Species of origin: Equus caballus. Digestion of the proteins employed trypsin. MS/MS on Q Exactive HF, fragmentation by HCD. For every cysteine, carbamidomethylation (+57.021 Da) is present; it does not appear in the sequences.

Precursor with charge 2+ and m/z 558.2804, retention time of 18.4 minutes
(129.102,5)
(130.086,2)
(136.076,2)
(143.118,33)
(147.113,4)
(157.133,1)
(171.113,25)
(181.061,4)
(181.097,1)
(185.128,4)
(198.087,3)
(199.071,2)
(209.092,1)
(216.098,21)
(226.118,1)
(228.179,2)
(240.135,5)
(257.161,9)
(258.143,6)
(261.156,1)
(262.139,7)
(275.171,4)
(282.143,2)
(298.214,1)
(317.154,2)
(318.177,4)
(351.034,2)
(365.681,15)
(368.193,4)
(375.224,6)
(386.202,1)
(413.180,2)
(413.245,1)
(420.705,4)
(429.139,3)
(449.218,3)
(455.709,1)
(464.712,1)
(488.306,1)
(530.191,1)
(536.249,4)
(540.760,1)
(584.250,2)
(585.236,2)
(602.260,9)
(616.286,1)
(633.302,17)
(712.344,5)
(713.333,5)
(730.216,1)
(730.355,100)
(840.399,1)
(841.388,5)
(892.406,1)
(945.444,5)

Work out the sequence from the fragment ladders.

Neutral mass 1114.546 Da (precursor m/z 558.2804, 2+).

y series (read from the C-terminus; start 19.018, water plus a proton):
y1 147.113: +128.095 = K
y2 261.156: +114.043 = N
y3 318.177: +57.021 = G
y4 449.218: +131.041 = M
y5 536.249: +87.031 = S
y6 633.302: +97.053 = P
y7 730.355: +97.053 = P
y9 945.444: +215.089 = a gap, perhaps N + T, or Q + S
MH+ minus the last y ion: 170.11 = a gap, perhaps A + V, or G + L/I

b ladder as read from the N-terminus, with a proton (1.007) as the base:
b2 171.113: +170.106 = a gap, perhaps A + V, or G + L/I
b3 258.143: +87.030 = S
b4 386.202: +128.059 = Q

What the steps support is {170.106}SQPPSMGNK; they leave the rest open.

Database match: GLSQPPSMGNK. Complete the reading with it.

The gap of 170.106 is GL, calculated 170.106.
Whole peptide: calculated 1114.544 Da, measured 1114.546.

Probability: 99%
Identified fragments: 129.102 y1-H2O+ | 130.086 y1-NH3+ | 143.118 a2+ | 147.113 y1+ | 171.113 b2+ | 198.087 SQ-H2O internal | 216.098 SQ internal | 226.118 QP internal | 240.135 b3-H2O+ | 258.143 b3+ | 261.156 y2+ | 282.143 PPS internal | 317.154 y6++ | 318.177 y3+ | 365.681 y7++ | 368.193 b4-H2O+ | 386.202 b4+ | 420.705 y8-H2O++ | 449.218 y4+ | 464.712 y9-NH3++ | 536.249 y5+ | 584.250 PPSMGN internal | 633.302 y6+ | 712.344 y7-H2O+ | 713.333 y7-NH3+ | 730.355 y7+ | 840.399 y8-H2O+ | 841.388 y8-NH3+ | 945.444 y9+